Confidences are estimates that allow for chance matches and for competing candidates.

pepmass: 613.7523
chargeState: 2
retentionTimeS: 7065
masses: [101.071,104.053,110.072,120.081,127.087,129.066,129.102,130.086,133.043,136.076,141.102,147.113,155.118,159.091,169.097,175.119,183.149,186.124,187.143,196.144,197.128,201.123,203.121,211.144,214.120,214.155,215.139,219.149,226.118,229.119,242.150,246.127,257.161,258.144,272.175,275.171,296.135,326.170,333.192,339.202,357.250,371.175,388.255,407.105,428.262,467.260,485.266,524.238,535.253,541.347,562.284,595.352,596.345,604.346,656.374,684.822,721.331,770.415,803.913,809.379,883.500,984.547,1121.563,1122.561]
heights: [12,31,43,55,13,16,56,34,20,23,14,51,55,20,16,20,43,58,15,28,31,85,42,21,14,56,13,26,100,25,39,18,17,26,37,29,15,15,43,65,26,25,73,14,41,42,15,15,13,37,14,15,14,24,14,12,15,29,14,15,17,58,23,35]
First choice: MDC[Carbamidomethyl]VWSN[Deamidated]WK - fairly confident, 85%
PTMs: carbamidomethylation on C3 and deamidation on N7; Calculated mass: 1225.4896 Da; Share of listed intensity explained: 15%; Bonds covered: 5 of 8; Organism: Homo sapiens
Labelled peaks:
* 104.05 = imm M
* 129.10 = y(1)-18
* 130.09 = y(1)-17
* 133.04 = imm C(cam)
* 147.11 = y(1)
* 159.09 = imm W
* 333.19 = y(2)
* 407.11 = b(3)
* 535.25 = y(4)
* 721.33 = y(5)

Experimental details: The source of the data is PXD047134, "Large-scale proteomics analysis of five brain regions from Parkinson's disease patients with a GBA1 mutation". Sample species: Homo sapiens. Conditions of this sample: material: brain tissue; clinical group: idiopathic Parkinson's disease. Peptides were produced with trypsin as the protease. How were the spectra acquired? On Q Exactive HF, using HCD.